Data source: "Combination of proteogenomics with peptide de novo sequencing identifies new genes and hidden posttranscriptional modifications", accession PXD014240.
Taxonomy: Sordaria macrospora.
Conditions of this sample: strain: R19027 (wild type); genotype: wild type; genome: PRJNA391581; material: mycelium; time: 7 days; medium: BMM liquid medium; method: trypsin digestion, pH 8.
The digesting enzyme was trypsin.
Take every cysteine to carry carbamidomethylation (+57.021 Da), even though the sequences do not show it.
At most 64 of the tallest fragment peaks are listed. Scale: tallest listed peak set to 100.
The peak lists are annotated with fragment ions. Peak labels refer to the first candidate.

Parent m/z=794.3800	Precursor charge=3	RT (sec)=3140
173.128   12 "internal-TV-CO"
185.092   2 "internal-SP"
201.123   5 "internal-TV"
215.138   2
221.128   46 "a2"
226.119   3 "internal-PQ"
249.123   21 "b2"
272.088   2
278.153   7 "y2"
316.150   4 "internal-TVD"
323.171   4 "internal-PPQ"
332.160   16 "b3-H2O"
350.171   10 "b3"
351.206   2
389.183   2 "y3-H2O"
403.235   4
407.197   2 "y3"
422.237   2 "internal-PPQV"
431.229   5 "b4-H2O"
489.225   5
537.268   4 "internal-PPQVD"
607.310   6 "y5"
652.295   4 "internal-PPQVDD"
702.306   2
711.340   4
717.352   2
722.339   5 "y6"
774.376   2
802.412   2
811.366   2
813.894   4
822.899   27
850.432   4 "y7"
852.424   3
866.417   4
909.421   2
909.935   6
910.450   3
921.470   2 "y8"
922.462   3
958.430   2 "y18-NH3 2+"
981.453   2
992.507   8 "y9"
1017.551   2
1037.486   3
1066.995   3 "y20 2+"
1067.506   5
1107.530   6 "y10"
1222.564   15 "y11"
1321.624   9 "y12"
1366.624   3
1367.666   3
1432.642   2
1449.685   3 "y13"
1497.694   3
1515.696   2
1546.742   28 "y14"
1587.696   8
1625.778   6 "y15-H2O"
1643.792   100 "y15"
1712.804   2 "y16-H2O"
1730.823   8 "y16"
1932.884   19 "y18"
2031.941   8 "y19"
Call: TFTVDSSPPQVDDAAKDSLEMK - firm, 99%
PTMs: none
Precursor mass error: +3.3 ppm
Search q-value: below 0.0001
From protein: Uncharacterized protein (SMACR_04020, A0A8S8ZQE1)
Taxon: Sordaria macrospora
Observed mass: 2380.118 Da